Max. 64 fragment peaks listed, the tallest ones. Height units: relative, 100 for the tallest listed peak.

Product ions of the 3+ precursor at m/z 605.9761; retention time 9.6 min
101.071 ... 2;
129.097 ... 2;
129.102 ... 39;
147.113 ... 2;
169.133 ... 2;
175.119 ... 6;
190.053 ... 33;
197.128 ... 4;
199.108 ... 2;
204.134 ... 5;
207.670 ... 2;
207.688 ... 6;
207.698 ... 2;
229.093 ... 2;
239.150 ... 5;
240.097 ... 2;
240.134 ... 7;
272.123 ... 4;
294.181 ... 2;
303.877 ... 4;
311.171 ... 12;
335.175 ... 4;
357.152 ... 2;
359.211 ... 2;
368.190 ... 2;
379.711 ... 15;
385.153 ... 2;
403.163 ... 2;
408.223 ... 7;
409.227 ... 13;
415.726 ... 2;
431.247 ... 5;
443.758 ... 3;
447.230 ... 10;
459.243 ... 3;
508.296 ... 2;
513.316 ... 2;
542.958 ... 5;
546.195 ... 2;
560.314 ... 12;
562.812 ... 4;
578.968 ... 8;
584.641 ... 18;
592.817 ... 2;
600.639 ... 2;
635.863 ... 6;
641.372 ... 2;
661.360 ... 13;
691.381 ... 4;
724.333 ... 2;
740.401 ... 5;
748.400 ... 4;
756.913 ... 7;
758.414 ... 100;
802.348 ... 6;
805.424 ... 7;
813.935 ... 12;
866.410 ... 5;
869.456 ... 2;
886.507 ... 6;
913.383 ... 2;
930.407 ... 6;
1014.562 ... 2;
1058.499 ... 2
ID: (ac)-M(ox)NNQKQQKPTLSGQR
Assignment confidence: very strong, 99%
Runners-up: none
Elemental formula: C73H126N26O26S | Mass error: +0.4 ppm | Explained intensity: 66% | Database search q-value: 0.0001
Labelled peaks:
y(1) +R: 175.119
y(4) +SGQ: 447.230
y(5) +L: 560.314
y(6) +T: 661.360
y(7) +P: 758.414
y(7)++: 379.711
y(8) +K: 886.507
y(8)++: 443.758
y(9) +Q: 1014.562
y(11)++ +KQ: 635.863
y(13)++ +NQ: 756.913
y(14)++ +N: 813.935
y(14)+++: 542.958
b(1) +(ac)-M(ox): 190.053
b(4) +NNQ: 546.195
b(6) +KQ: 802.348
b(7) +Q: 930.407
b(8) +K: 1058.499
y(7)-H2O: 740.401
y(10)-H2O++: 562.812
y(12)-NH3++: 691.381
y(13)-NH3++: 748.400
y(14)-NH3++: 805.424
b(2)-CH4SO: 240.097
b(7)-CH4SO: 866.410
b(7)-NH3: 913.383
precursor-CH4SO+++: 584.641
PT internal: 199.108
NN internal: 229.093
NNQ internal: 357.152
KQQK internal: 513.316
imm(Q): 101.071

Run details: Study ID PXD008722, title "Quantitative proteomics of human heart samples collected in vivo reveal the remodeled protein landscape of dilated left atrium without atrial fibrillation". The sample under study is from Homo sapiens. Proteins were digested with trypsin. The spectra come from Q Exactive, and fragmentation was by HCD.